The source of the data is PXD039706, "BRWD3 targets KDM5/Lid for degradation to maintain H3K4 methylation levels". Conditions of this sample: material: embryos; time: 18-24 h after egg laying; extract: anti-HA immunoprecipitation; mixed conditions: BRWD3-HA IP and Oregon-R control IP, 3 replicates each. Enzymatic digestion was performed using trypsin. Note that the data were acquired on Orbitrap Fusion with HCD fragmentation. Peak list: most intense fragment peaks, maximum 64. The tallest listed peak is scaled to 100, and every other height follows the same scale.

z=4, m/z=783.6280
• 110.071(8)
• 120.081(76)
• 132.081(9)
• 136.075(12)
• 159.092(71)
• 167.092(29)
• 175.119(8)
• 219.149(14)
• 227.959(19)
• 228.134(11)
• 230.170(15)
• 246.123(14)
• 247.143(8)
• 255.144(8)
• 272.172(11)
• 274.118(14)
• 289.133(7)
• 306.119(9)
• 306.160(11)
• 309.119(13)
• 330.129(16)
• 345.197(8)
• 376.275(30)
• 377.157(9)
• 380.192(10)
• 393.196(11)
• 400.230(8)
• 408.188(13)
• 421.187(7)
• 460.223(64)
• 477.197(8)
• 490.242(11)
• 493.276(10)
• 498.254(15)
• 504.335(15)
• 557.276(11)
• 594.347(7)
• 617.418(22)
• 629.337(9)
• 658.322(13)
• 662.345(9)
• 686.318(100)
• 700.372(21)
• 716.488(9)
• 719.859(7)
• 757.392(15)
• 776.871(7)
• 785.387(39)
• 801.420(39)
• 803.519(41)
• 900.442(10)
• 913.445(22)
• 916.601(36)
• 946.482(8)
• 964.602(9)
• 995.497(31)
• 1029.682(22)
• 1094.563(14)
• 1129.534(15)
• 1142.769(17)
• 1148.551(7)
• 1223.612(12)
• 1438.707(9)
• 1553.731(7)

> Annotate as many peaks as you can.
y1	175.12
y2	272.17
y3	400.23
y5	629.34
y6	700.37
y7	801.42
y8	995.50
y8++	498.25
y9	1094.56
y10	1223.61
y13++	776.87
b1	345.20
b2	460.22
b3	557.28
b4	686.32
b5	785.39
b6	913.45
y2-NH3	255.14
b8-H2O	1129.53
a4	658.32
a5	757.39
internal FV-CO	219.15
internal VQ	228.13
internal SW-CO	246.12
internal FV	247.14
internal SW	274.12
internal VDD	330.13
internal FSW	421.19
internal FVDD	477.20
imm H	110.07
imm F	120.08
imm W	159.09
cleaved tag	230.17

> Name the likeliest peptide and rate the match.
  [TMT6plex]-DDPEVQFSWFVDDVEVH[Carbamidomethyl]TAQTQPR | strong, 90%

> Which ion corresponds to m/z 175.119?
Peak at m/z 175.119, assigned y1: the last residue (R), charge 1+.

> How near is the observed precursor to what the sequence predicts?
Using the theoretical m/z of 783.6282, one obtains an error of -0.2 ppm.

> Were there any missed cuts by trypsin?
There are none.

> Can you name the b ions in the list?
b1, b2, b3, b4, b5 and b6.